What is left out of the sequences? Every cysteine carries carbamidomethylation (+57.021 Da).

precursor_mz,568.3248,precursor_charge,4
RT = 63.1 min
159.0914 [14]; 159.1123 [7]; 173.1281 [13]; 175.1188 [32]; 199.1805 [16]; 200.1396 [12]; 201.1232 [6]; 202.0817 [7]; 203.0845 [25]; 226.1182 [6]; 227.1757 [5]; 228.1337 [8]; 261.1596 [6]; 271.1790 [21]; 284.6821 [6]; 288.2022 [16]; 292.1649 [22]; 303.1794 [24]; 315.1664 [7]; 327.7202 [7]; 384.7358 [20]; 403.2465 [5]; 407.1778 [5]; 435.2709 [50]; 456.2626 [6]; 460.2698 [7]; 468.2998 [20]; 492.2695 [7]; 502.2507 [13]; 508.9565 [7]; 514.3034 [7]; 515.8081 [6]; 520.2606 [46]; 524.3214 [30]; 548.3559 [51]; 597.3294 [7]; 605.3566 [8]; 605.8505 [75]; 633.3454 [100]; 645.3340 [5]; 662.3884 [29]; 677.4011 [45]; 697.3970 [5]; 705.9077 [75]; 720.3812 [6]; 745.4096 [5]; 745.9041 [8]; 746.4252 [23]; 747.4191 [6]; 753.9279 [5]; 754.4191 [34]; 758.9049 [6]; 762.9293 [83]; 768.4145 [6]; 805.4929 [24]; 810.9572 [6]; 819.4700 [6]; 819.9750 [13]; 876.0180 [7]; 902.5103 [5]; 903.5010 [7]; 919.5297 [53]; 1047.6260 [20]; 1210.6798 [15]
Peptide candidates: {"M(ox)MKLIINSLYKNKEIFLR": 0.65, "MM(ox)KLIINSLYKNKEIFLR": 0.30}
Ions assigned, taking the likeliest candidate: 173.1281 internal SL-CO; 175.1188 y1; 199.1805 internal LI-CO; 200.1396 internal IN-CO; 201.1232 internal SL; 202.0817 internal NS; 227.1757 internal LI; 228.1337 internal IN; 261.1596 internal IF; 271.1790 y2-NH3; 288.2022 y2; 292.1649 internal YK; 315.1664 internal INS; 403.2465 y6++; 407.1778 b3; 435.2709 y3; 456.2626 b4-CH4SO; 460.2698 y7++; 492.2695 a4; 502.2507 b4-H2O; 508.9565 y12+++; 515.8081 y8-NH3++; 520.2606 b4; 524.3214 y8++; 548.3559 y4; 597.3294 y9-NH3++; 605.8505 y9++; 633.3454 b5; 662.3884 y10++; 677.4011 y5; 697.3970 y11-NH3++; 705.9077 y11++; 746.4252 b6; 753.9279 y12-H2O++; 754.4191 y12-NH3++; 762.9293 y12++; 805.4929 y6; 810.9572 y13-NH3++; 819.4700 y13++; 876.0180 y14++; 902.5103 y7-NH3; 919.5297 y7; 1047.6260 y8; 1210.6798 y9

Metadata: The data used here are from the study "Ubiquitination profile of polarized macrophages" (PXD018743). Biological source: Mus musculus. Recorded for this sample: material: macrophages; treatment: lipopolysaccharide; extract: K-ε-GG ubiquitin remnant peptide enrichment. Peptides were produced with trypsin as the protease. Peptides were fragmented with HCD and the spectra were recorded on Q Exactive.